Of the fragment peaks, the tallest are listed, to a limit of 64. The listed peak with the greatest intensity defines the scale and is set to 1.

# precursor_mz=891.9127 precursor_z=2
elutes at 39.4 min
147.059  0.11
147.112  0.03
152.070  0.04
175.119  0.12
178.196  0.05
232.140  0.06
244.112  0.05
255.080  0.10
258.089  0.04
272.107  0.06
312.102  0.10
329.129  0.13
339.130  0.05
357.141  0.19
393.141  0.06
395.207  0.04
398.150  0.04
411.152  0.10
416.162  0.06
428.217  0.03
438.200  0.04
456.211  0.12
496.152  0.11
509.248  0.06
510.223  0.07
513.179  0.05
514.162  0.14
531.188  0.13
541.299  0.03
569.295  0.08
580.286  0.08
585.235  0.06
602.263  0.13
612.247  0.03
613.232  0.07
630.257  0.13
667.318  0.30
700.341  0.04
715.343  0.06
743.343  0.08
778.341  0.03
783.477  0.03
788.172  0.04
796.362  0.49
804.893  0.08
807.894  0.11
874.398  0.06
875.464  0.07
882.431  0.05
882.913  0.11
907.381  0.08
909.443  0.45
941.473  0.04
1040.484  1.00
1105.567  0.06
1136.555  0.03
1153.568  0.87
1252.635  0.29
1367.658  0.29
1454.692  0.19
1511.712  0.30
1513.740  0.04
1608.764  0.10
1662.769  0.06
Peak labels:
175.12	y1
232.14	y2
395.21	y3
509.25	y4
580.29	y5
667.32	y6
796.36	y7
909.44	y8
1040.48	y9
1153.57	y10
1252.64	y11
1367.66	y12
258.09	b2
416.16	b4
531.19	b5
630.26	b6
743.34	b7
778.34	y7-H2O
1136.56	y10-NH3
398.15	b4-H2O
513.18	b5-H2O
612.25	b6-H2O
602.26	a6
715.34	a7
882.91	precursor-H2O 2+
First choice: C[Carbamidomethyl]PGTDVIMIESANYGR - 0.99
Intensity explained: 61% | Species: Homo sapiens

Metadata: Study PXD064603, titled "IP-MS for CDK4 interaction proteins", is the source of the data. This one is from Homo sapiens. Experimental condition: strain: HEK-293T; material: cells; genotype: Flag-CDK4 overexpression; treatment: anti-Flag immunoprecipitation; time: 48 h after transfection; extract: Flag M2-agarose pull-down, SDS-PAGE. The digesting enzyme was trypsin. The spectra come from Orbitrap Fusion Lumos, and fragmentation was by HCD.